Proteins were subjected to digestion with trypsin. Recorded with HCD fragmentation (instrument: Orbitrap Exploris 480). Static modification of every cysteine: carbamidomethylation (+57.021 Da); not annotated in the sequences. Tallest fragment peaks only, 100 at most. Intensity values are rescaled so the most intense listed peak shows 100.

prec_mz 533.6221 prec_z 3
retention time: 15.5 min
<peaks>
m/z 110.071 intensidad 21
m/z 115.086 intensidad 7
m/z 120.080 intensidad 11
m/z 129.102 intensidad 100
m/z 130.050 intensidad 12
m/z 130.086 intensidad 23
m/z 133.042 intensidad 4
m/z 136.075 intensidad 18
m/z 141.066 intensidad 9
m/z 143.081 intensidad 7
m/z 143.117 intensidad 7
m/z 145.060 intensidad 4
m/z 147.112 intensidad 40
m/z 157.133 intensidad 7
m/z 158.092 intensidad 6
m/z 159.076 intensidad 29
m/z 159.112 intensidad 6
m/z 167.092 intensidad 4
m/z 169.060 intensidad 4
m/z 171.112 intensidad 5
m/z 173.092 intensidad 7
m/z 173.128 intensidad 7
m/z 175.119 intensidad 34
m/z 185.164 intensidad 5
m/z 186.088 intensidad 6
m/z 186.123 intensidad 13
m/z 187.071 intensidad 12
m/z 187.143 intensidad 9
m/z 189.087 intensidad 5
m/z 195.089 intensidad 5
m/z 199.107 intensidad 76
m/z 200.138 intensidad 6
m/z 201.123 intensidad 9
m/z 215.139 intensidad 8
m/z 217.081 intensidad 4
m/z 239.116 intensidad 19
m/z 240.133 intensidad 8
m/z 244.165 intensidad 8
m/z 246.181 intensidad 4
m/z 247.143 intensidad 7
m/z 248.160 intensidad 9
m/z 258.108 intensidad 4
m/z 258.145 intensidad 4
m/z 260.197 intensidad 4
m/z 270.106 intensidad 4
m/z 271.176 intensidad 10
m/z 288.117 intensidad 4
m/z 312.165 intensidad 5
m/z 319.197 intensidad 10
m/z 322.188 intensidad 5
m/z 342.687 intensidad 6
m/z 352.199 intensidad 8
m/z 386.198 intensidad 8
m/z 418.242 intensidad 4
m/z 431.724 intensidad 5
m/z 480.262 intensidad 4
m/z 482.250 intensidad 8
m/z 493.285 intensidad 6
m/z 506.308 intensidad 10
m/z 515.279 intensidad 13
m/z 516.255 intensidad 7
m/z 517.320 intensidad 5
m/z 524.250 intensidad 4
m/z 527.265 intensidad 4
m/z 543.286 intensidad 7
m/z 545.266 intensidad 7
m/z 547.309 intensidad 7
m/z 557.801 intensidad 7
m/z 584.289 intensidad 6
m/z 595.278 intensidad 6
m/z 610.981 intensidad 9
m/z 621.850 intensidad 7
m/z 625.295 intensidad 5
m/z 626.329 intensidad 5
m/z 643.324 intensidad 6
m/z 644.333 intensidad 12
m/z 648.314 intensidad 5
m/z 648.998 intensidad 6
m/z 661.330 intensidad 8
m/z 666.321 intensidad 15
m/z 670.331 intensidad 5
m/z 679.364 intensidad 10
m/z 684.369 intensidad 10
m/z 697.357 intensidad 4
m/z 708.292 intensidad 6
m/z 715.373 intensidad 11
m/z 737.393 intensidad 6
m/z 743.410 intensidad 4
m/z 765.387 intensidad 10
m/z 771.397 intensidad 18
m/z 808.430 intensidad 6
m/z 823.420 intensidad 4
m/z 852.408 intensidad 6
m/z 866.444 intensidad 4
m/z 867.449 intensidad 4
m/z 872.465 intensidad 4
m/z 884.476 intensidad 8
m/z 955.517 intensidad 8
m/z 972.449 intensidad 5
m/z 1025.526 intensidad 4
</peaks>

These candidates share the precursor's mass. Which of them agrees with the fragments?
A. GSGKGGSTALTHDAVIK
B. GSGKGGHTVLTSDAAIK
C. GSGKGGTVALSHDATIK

Answer: C, GSGKGGTVALSHDATIK. b and y ions matched in the spectrum: 4 for A, 4 for B and 15 for C.

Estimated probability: 99%
Assignments: 110.071 is imm(H); 129.102 is y1-H2O; 130.086 is y1-NH3; 145.060 is b2; 147.112 is y1; 240.133 is internal-GTV-H2O; 258.145 is internal-GTV; 260.197 is y2; 270.106 is internal-DAT-H2O; 288.117 is internal-DAT; 312.165 is b4-H2O; 342.687 is y6++; 386.198 is y7++; 545.266 is b7; 547.309 is y5; 584.289 is b13++; 626.329 is b8-H2O; 644.333 is b8; 661.330 is b15-H2O++; 670.331 is b15++; 684.369 is y6; 697.357 is b9-H2O; 715.373 is b9; 771.397 is y7; 867.449 is y8-NH3; 884.476 is y8; 955.517 is y9